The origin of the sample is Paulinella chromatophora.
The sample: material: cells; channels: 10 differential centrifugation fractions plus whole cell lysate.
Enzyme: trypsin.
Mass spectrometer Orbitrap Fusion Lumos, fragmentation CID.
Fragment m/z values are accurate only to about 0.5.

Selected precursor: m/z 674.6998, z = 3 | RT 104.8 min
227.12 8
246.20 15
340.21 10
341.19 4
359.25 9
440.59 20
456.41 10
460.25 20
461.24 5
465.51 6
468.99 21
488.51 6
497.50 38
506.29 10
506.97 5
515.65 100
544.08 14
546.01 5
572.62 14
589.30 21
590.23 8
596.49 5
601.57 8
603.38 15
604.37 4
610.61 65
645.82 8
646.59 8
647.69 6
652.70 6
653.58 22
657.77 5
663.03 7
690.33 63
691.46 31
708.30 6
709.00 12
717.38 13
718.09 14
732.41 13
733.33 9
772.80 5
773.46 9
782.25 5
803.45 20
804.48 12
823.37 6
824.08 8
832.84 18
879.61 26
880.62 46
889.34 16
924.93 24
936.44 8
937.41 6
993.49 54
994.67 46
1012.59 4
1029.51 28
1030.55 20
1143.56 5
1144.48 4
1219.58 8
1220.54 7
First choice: [TMT6plex]-ILFEM[Oxidation]GGPEITETIAR
Match probability: 99%
Precursor mass error: +3.4 ppm; From protein: Large ribosomal subunit protein uL16c (rpl16, B1X501); Residues: 102-117; Order not fixed by the main ion series: I1-L2
Matched peaks: 246.20 y(2), 359.25 y(3), 456.41 b(2), 460.25 y(4), 461.24 y(4) isotope, 497.50 b(7)^2+, 506.29 y(9)-H2O^2+, 515.65 y(9)^2+, 544.08 y(10)^2+, 546.01 b(8)^2+, 572.62 y(11)^2+, 589.30 y(5), 590.23 y(5) isotope, 601.57 b(9)-H2O^2+, 603.38 b(3), 604.37 b(3) isotope, 610.61 b(9)^2+, 645.82 y(12)^2+, 657.77 b(10)-H2O^2+, 690.33 y(6), 691.46 y(6) isotope, 708.30 b(11)-H2O^2+, 717.38 b(11)^2+, 732.41 b(4), 772.80 b(12)-H2O^2+, 803.45 y(7), 804.48 y(7) isotope, 823.37 b(13)-H2O^2+, 832.84 b(13)^2+, 879.61 b(5), 889.34 b(14)^2+, 924.93 b(15)^2+, 936.44 b(6), 937.41 b(6) isotope, 993.49 b(7), 1012.59 y(9)-NH3, 1029.51 y(9), 1030.55 y(9) isotope, 1143.56 y(11), 1144.48 y(11) isotope, 1219.58 b(9), 1220.54 b(9) isotope